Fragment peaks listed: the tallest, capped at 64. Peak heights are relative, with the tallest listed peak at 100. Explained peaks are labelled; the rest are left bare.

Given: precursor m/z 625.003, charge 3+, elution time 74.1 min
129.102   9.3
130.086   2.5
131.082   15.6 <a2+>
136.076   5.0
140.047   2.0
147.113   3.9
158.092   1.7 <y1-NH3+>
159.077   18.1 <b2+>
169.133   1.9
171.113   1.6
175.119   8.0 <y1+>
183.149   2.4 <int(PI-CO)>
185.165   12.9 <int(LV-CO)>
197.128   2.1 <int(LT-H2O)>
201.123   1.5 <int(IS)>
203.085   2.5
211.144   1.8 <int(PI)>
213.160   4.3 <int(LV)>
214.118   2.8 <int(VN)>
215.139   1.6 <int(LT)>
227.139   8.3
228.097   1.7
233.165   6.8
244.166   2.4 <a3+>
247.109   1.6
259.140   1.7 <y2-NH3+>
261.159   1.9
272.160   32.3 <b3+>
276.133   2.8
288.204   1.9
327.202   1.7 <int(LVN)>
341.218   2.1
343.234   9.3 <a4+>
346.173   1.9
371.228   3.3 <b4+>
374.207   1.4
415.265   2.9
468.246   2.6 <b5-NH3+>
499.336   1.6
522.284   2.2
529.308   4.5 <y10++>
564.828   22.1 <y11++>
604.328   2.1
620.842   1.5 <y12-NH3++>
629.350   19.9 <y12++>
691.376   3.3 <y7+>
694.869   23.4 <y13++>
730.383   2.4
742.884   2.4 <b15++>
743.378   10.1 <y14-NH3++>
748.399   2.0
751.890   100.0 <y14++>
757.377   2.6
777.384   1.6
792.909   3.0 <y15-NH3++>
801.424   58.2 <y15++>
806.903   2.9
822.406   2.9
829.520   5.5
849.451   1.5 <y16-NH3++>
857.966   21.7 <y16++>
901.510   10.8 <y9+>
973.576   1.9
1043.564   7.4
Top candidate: SALVNMEARPISGSALTR (prob. 0.99)
PTMs: none | Formula: C78H137N25O26S | Matched intensity: 81% | Protein match: Nicalin (NEMVEDRAFT_v1g191831, A7SNU3) | Protein positions: 61-78 | Order not shown by the fragments: S1-A2, P10-I11, S12-A15, L16-T17

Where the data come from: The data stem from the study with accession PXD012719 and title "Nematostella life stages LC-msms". The material is from Nematostella vectensis. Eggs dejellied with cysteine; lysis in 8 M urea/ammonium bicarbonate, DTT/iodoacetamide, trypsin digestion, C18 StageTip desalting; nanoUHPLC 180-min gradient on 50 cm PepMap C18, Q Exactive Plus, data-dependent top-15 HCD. The protease used was trypsin. Spectra were acquired by HCD fragmentation.